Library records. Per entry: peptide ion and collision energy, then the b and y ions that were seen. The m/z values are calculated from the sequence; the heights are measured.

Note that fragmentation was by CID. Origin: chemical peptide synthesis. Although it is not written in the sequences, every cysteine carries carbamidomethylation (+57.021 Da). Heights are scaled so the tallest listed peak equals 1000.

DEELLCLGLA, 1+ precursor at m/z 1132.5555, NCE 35
533.275 Th / 40 <y5+>
600.288 Th / 20 <b5+>
646.359 Th / 10 <y6+>
760.318 Th / 70 <b6+>
873.402 Th / 220 <b7+>
930.424 Th / 280 <b8+>
1043.508 Th / 1000 <b9+>

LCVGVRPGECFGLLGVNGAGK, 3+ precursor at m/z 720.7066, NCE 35
274.122 Th / 80 <b2+>
275.171 Th / 20 <y3+>
332.193 Th / 30 <y4+>
358.208 Th / 20 <y8++>
373.190 Th / 30 <b3+>
414.751 Th / 10 <y9++>
430.212 Th / 20 <b4+>
443.261 Th / 10 <y10++>
446.236 Th / 80 <y5+>
484.753 Th / 30 <b9++>
516.795 Th / 20 <y11++>
529.280 Th / 40 <b5+>
545.304 Th / 80 <y6+>
564.768 Th / 60 <b10++>
596.811 Th / 30 <y12++>
602.326 Th / 430 <y7+>
638.302 Th / 110 <b11++>
661.332 Th / 30 <y13++>
666.813 Th / 160 <b12++>
685.381 Th / 160 <b6+>
689.843 Th / 110 <y14++>
715.410 Th / 30 <y8+>
723.355 Th / 20 <b13++>
738.369 Th / 120 <y15++>
779.897 Th / 470 <b14++>
782.434 Th / 20 <b7+>
808.408 Th / 130 <b15++>
816.420 Th / 120 <y16++>
828.494 Th / 50 <y9+>
839.456 Th / 30 <b8+>
857.942 Th / 100 <b16++>
865.954 Th / 60 <y17++>
885.515 Th / 140 <y10+>
894.465 Th / 660 <y18++>
914.964 Th / 40 <b17++>
943.999 Th / 1000 <y19++>
968.498 Th / 50 <b9+>
978.993 Th / 50 <b19++>
1007.503 Th / 60 <b20++>
1024.014 Th / 40 <y20++>
1032.584 Th / 40 <y11+>
1128.529 Th / 20 <b10+>
1192.614 Th / 10 <y12+>
1275.597 Th / 20 <b11+>

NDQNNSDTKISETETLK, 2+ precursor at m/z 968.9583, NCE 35
358.136 Th / 60 <b3+>
361.245 Th / 108 <y3+>
460.750 Th / 12 <y8++>
472.179 Th / 84 <b4+>
490.287 Th / 48 <y4+>
524.798 Th / 24 <y9++>
565.757 Th / 12 <b10++>
575.322 Th / 24 <y10++>
586.222 Th / 48 <b5+>
591.335 Th / 289 <y5+>
632.835 Th / 24 <y11++>
673.254 Th / 60 <b6+>
673.795 Th / 24 <b12++>
676.351 Th / 36 <y12++>
720.377 Th / 133 <y6+>
724.318 Th / 60 <b13++>
733.373 Th / 96 <y13++>
788.281 Th / 193 <b7+>
790.394 Th / 169 <y14++>
807.409 Th / 1000 <y7+>
839.364 Th / 60 <b15++>
854.423 Th / 832 <y15++>
889.328 Th / 72 <b8+>
895.906 Th / 72 <b16++>
911.937 Th / 145 <y16++>
920.494 Th / 542 <y8+>
1017.423 Th / 96 <b9+>
1048.589 Th / 133 <y9+>
1130.507 Th / 374 <b10+>
1149.636 Th / 807 <y10+>
1217.539 Th / 60 <b11+>
1264.663 Th / 181 <y11+>
1346.582 Th / 169 <b12+>
1351.695 Th / 241 <y12+>
1447.630 Th / 60 <b13+>
1465.738 Th / 145 <y13+>
1576.672 Th / 108 <b14+>
1579.781 Th / 60 <y14+>
1677.720 Th / 84 <b15+>
1790.804 Th / 24 <b16+>

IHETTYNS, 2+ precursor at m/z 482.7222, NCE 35
220.093 Th / 280 <y2+>
251.150 Th / 60 <b2+>
373.179 Th / 60 <b6++>
380.193 Th / 40 <b3+>
383.156 Th / 110 <y3+>
430.201 Th / 1000 <b7++>
582.288 Th / 170 <b5+>
714.294 Th / 50 <y6+>
745.352 Th / 650 <b6+>
859.394 Th / 470 <b7+>

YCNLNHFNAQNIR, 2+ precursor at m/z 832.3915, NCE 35
288.203 Th / 50 <y2+>
324.101 Th / 270 <b2+>
402.246 Th / 130 <y3+>
431.730 Th / 20 <y7++>
438.144 Th / 100 <b3+>
475.203 Th / 10 <b7++>
500.260 Th / 60 <y8++>
530.305 Th / 190 <y4+>
532.224 Th / 30 <b8++>
551.228 Th / 150 <b4+>
557.281 Th / 70 <y9++>
601.342 Th / 290 <y5+>
613.823 Th / 90 <y10++>
665.271 Th / 100 <b5+>
670.845 Th / 360 <y11++>
688.794 Th / 60 <b11++>
715.385 Th / 770 <y6+>
745.336 Th / 30 <b12++>
750.860 Th / 300 <y12++>
802.330 Th / 700 <b6+>
862.453 Th / 1000 <y7+>
949.398 Th / 290 <b7+>
999.512 Th / 830 <y8+>
1063.441 Th / 200 <b8+>
1113.555 Th / 750 <y9+>
1134.479 Th / 140 <b9+>
1226.639 Th / 180 <y10+>
1262.537 Th / 130 <b10+>
1340.682 Th / 130 <y11+>
1376.580 Th / 90 <b11+>
1489.664 Th / 200 <b12+>
1500.712 Th / 10 <y12+>

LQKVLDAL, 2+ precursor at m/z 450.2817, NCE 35
132.102 Th / 40 <y1+>
203.139 Th / 100 <y2+>
235.160 Th / 40 <b4++>
242.150 Th / 380 <b2+>
291.702 Th / 20 <b5++>
318.166 Th / 100 <y3+>
329.710 Th / 10 <y6++>
349.216 Th / 30 <b6++>
370.245 Th / 160 <b3+>
384.734 Th / 340 <b7++>
393.740 Th / 380 <y7++>
431.250 Th / 110 <y4+>
469.313 Th / 80 <b4+>
530.318 Th / 150 <y5+>
582.397 Th / 310 <b5+>
658.413 Th / 1000 <y6+>
697.424 Th / 180 <b6+>
768.461 Th / 280 <b7+>
786.472 Th / 140 <y7+>